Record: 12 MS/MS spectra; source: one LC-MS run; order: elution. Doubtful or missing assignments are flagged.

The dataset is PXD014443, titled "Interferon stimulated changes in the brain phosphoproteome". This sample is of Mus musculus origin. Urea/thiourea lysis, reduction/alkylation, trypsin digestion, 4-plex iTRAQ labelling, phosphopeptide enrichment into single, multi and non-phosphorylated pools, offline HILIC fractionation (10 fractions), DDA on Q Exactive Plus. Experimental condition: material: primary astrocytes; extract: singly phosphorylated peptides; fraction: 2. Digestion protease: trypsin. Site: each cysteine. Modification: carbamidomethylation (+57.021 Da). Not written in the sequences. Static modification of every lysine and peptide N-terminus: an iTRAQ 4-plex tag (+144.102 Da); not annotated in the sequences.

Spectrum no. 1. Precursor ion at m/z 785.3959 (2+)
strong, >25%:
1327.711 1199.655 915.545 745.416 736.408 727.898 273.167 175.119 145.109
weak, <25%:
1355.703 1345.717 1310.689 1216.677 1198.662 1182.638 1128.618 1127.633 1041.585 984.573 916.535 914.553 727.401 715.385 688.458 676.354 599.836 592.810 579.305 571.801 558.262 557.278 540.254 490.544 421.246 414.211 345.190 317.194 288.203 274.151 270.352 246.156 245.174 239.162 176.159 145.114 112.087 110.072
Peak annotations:
175.119 → y1 +R
288.203 → y2 +L
914.553 → y8
273.167 → b1 +Q
1199.655 → y11-H3PO4
558.262 → b4-H3PO4
245.174 → a1
736.408 → parent-H3PO4²⁺
112.087 → imm(R-NH3)
145.109 → intact tag
Call: QESS[Phospho]SQQVALLR, 0.25; alternatively QES[Phospho]SSQQVALLR, 0.05
The site of the modification is ambiguous.
Measured neutral mass: 1568.777 Da

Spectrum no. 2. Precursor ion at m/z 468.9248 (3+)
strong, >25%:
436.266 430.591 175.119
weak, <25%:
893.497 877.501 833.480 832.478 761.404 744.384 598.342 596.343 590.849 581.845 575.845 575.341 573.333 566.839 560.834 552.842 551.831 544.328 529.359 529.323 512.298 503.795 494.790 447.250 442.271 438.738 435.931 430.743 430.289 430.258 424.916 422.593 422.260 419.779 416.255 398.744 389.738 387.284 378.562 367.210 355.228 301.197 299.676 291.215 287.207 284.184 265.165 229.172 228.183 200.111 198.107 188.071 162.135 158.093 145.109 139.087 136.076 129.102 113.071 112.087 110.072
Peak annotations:
175.119 → y1 +R
355.228 → y4²⁺ +YVK
529.323 → b3 +RID
265.165 → b3²⁺
158.093 → y1-NH3
430.289 → y2-NH3
529.359 → y3-NH3
389.738 → y5-H3PO4²⁺
893.497 → y6-H3PO4
447.250 → y6-H3PO4²⁺
503.795 → y7-H3PO4²⁺
512.298 → b3-NH3
598.342 → b4-H3PO4
299.676 → b4-H3PO4²⁺
761.404 → b5-H3PO4
430.743 → b6-H3PO4²⁺
566.839 → b7-H3PO4²⁺
436.266 → parent-H3PO4³⁺
112.087 → imm(R-NH3)
136.076 → imm(Y)
145.109 → intact tag
Call: RIDS[Phospho]YVKR, 0.99
Modified residues: phosphorylation on S4
Molecular formula: C53[13C]6H102N17[15N]2O18P
Matched intensity: 52%
Measured neutral mass: 1403.753 Da

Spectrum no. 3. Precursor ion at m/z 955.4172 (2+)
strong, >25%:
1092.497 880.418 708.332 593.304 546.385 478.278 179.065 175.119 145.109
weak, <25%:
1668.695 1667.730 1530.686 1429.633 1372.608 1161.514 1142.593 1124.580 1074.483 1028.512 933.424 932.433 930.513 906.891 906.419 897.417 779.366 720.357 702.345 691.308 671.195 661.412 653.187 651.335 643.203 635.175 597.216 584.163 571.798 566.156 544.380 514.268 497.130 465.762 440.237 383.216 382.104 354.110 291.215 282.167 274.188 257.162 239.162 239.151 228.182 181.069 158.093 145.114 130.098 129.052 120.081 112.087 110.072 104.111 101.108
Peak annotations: none
Call: unknown
Measured neutral mass: 1908.820 Da

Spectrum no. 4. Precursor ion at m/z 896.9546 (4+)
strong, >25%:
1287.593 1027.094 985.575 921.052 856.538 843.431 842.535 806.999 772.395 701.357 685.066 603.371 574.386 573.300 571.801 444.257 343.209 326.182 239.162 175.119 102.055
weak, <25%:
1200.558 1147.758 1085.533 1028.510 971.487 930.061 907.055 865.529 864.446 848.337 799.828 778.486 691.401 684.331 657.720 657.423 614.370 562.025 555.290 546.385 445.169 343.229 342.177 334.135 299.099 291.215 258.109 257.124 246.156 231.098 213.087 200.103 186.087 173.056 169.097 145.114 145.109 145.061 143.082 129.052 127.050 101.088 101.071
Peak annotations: none
Call: no confident match
Measured neutral mass: 3583.789 Da

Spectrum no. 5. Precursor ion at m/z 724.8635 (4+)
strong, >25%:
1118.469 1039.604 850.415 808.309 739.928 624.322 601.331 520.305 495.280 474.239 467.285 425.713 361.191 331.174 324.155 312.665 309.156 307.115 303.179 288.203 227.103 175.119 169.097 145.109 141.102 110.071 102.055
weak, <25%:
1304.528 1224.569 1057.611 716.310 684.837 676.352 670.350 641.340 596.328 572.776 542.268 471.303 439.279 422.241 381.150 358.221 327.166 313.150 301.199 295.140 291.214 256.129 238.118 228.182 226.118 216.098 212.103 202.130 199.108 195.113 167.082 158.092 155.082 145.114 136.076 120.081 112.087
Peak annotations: none
Call: no peptide assigned
Measured neutral mass: 2895.425 Da

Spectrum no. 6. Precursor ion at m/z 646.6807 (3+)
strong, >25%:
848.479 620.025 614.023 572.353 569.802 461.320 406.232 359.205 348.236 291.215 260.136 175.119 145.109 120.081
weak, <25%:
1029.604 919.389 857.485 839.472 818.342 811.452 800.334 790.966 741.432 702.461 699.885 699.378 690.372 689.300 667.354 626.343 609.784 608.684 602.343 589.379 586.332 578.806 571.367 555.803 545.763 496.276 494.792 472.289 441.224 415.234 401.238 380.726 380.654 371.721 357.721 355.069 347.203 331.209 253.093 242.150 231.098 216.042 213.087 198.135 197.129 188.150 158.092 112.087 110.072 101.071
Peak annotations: none
Call: unidentified
Measured neutral mass: 1937.020 Da

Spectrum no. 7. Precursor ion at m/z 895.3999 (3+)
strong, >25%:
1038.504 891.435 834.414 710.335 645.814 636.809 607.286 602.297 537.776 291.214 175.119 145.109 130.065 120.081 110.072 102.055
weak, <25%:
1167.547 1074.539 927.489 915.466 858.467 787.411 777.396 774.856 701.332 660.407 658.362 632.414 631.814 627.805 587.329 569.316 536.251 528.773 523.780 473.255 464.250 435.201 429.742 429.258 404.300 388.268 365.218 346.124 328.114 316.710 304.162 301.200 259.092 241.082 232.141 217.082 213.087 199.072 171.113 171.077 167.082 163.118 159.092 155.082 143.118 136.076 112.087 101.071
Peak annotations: none
Call: no reliable match
Measured neutral mass: 2683.178 Da

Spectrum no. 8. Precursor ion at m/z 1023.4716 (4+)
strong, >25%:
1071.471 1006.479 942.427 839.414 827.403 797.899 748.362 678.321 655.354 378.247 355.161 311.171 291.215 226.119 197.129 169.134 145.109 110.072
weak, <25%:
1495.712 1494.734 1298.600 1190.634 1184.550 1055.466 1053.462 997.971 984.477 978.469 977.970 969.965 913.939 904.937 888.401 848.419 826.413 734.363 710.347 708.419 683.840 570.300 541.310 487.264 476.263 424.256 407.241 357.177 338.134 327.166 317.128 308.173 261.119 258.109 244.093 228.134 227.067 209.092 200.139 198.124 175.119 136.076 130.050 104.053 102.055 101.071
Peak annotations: none
Call: no peptide assigned
Measured neutral mass: 4089.857 Da

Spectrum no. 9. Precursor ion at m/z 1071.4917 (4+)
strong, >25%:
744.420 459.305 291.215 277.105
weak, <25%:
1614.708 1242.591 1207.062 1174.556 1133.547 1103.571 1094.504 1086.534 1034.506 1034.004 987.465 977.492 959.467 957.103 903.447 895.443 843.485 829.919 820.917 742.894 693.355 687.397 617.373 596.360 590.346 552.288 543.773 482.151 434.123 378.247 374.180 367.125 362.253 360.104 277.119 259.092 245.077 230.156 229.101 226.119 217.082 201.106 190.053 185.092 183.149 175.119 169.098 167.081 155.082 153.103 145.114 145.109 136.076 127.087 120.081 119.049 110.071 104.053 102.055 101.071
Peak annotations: none
Call: no reliable match
Measured neutral mass: 4281.938 Da

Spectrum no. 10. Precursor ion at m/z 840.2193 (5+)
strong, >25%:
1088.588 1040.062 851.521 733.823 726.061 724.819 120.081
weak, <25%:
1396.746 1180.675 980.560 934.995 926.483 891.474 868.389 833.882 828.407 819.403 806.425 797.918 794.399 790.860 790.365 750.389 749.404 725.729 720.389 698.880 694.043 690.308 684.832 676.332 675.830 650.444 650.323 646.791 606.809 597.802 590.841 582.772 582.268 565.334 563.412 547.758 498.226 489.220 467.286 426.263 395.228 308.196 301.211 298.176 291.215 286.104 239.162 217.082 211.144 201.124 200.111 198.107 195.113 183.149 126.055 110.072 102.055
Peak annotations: none
Call: unknown
Measured neutral mass: 4196.060 Da

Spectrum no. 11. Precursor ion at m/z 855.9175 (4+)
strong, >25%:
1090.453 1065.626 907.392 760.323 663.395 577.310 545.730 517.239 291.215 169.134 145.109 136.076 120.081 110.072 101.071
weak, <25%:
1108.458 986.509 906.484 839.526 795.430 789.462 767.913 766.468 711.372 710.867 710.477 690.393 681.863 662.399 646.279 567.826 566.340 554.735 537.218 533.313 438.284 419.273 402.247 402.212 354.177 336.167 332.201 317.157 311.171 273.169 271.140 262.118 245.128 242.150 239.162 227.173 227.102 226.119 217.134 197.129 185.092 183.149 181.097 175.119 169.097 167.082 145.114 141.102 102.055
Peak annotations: none
Call: unidentified
Measured neutral mass: 3419.641 Da

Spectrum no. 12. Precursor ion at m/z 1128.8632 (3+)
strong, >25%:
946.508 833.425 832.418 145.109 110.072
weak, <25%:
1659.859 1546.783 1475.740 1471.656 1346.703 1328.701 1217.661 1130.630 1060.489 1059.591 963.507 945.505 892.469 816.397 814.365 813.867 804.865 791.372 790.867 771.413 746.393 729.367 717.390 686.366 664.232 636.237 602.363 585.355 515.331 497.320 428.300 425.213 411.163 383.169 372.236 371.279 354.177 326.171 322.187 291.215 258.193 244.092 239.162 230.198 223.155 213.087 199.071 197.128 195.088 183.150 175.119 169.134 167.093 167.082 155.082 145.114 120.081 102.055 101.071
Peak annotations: none
Call: not identified
Measured neutral mass: 3383.568 Da